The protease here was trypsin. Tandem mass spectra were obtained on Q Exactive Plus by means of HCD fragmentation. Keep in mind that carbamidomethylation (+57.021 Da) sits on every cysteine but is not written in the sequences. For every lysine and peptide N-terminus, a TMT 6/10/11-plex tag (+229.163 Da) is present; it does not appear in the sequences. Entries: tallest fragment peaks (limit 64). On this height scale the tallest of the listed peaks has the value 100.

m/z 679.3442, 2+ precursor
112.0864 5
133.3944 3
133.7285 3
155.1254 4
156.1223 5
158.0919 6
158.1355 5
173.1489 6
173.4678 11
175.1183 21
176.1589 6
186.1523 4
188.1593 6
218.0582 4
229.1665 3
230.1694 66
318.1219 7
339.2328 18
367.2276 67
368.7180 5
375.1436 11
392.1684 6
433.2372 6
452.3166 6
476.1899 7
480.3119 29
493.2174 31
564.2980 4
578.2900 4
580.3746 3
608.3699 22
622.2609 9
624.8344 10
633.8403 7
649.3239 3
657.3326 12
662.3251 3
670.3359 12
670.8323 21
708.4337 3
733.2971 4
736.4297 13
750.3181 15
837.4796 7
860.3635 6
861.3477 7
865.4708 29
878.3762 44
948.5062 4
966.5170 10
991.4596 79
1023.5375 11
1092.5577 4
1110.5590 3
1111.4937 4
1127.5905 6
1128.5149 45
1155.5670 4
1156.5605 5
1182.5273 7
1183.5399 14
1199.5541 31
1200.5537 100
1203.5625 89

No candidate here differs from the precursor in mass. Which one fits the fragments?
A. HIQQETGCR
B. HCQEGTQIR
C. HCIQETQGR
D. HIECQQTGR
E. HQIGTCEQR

Best fit: A
In terms of matched b and y ions, the counts are 16 for A, 3 for B, 3 for C, 5 for D and 5 for E.

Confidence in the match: near certain
Labelled peaks: 112.0864: Imm-R-NH3, 158.0919: y(1)-NH3, 175.1183: y(1), 218.0582: int GC, 230.1694: cleaved tag, 318.1219: y(2)-NH3, 339.2328: a(1), 367.2276: b(1), 368.7180: b(4)^2, 375.1436: y(3)-NH3, 392.1684: y(3), 433.2372: b(5)^2, 452.3166: a(2), 476.1899: y(4)-NH3, 480.3119: b(2), 493.2174: y(4), 580.3746: a(3), 608.3699: b(3), 622.2609: y(5), 670.3359: p-H2O^2, 670.8323: p-NH3^2, 708.4337: a(4), 733.2971: y(6)-NH3, 736.4297: b(4), 750.3181: y(6), 837.4796: a(5), 860.3635: y(7)-H2O, 861.3477: y(7)-NH3, 865.4708: b(5), 878.3762: y(7), 948.5062: b(6)-H2O, 966.5170: b(6), 991.4596: y(8), 1023.5375: b(7)